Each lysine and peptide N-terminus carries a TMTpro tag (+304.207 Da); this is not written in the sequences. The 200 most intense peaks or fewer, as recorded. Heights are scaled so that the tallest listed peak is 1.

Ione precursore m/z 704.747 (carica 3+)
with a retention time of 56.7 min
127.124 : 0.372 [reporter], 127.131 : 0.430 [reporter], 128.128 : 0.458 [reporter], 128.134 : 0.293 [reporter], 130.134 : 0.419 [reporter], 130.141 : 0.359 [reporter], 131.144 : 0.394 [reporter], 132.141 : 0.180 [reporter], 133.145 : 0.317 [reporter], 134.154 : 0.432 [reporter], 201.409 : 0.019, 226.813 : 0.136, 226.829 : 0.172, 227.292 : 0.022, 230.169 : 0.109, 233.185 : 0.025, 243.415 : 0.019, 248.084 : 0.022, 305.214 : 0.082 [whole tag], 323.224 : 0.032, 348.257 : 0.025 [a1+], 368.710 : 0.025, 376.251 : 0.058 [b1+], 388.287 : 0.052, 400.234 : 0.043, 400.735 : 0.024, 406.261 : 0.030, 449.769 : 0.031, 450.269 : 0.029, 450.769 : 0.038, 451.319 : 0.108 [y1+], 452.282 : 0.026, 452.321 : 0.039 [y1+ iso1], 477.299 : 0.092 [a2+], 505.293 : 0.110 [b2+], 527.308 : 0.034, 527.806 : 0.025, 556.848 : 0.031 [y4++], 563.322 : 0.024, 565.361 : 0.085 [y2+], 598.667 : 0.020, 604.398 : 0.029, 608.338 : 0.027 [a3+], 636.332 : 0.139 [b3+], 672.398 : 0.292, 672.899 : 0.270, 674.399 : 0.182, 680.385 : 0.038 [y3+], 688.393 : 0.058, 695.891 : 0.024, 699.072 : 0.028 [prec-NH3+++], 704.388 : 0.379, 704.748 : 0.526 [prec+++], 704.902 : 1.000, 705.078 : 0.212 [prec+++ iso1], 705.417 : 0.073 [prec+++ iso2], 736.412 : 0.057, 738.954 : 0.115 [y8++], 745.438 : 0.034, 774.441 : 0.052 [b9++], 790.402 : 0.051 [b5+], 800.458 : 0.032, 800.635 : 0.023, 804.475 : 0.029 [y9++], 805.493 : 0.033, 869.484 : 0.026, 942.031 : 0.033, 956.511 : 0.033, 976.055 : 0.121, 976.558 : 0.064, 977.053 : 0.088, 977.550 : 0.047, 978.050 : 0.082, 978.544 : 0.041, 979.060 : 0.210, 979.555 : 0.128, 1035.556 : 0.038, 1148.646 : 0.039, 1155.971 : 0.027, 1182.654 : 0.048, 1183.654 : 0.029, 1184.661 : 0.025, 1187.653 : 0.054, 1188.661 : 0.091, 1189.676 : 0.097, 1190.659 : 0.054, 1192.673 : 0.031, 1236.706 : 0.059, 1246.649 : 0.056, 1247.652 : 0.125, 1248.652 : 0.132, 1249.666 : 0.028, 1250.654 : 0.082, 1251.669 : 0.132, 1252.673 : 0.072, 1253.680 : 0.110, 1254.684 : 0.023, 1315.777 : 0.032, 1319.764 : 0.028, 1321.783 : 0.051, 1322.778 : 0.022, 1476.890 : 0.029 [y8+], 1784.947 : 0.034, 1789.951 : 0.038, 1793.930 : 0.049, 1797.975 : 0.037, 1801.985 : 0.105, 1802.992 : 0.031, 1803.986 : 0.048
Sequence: AEMPGPLKDNK - 0.99
Modifications: only the fixed ones
Monoisotopic mass: 2111.2230 Da
Share of listed intensity explained: 48%
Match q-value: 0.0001
Stretches of unproven order: P4-G5, P6-L7

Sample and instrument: The proteins underwent trypsin digestion. Instrument = Orbitrap Fusion Lumos.